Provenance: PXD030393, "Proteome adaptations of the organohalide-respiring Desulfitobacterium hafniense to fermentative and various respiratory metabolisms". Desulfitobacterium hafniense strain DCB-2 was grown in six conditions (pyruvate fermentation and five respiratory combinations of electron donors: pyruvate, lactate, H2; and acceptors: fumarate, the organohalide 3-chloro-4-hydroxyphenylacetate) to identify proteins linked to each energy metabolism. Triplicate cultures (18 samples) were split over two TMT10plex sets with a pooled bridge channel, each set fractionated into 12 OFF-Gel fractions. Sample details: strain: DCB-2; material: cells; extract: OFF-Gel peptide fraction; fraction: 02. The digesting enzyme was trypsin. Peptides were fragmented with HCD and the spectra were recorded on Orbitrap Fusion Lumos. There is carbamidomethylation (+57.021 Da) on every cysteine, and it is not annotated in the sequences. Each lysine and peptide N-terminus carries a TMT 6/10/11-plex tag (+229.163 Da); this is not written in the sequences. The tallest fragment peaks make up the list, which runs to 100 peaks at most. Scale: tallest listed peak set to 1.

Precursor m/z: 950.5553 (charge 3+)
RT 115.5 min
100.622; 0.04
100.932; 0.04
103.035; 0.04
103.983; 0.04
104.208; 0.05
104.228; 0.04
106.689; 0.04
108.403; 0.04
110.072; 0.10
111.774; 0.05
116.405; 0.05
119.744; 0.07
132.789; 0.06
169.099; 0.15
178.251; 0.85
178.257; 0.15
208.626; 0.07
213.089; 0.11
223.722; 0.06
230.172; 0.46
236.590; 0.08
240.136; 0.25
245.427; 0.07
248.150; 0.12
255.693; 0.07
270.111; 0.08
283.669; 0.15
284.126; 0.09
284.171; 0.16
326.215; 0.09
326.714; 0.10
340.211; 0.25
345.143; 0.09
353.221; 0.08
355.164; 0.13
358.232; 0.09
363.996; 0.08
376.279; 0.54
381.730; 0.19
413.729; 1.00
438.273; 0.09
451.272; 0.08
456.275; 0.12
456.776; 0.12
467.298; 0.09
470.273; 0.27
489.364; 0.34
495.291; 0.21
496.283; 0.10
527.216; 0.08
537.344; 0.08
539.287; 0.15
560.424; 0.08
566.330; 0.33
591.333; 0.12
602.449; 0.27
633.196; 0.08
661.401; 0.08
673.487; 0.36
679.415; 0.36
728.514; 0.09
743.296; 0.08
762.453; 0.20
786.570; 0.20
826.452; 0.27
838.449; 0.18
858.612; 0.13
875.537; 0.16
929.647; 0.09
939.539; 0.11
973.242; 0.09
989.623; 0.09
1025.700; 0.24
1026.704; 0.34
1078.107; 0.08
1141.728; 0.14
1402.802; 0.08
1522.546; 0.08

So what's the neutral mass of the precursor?
A neutral mass of 2848.644 Da follows from (m/z − 1.00728) × 3.

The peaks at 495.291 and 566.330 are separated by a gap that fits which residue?
They sit 71.039 apart, and that matches alanine (A) (residue mass 71.037).

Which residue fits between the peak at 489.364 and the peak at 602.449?
Between the peaks lies a gap of 113.085, matching leucine or isoleucine (L/I), for which the residue mass is 113.084.

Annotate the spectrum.
110.072: imm(H), 169.099: internal PA, 213.089: internal DP, 230.172: cleaved tag, 240.136: internal PAA, 248.150: b3++, 283.669: b4++, 284.126: internal DPA, 340.211: b5++, 345.143: internal TDQ, 353.221: internal PAAL, 355.164: internal DPAA, 358.232: b2, 376.279: y1, 413.729: b6++, 467.298: a3, 470.273: b7++, 489.364: y2, 495.291: b3, 537.344: internal PAALAL, 566.330: b4, 591.333: b9++, 602.449: y3, 661.401: b5-H2O, 673.487: y4, 679.415: b5, 762.453: b6-CH4SO, 786.570: y5, 826.452: b6, 875.537: b7-CH4SO, 939.539: b7, 1025.700: y8

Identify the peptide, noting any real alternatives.
* GAHALM[Oxidation]IIETDQAIDPAALALIK, firm

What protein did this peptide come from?
L-serine deaminase (Dhaf_3836, B8FS64), residues 186 to 208.

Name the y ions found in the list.
y1, y2, y3, y4, y5 and y8.

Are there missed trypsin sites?
Missed sites: 0.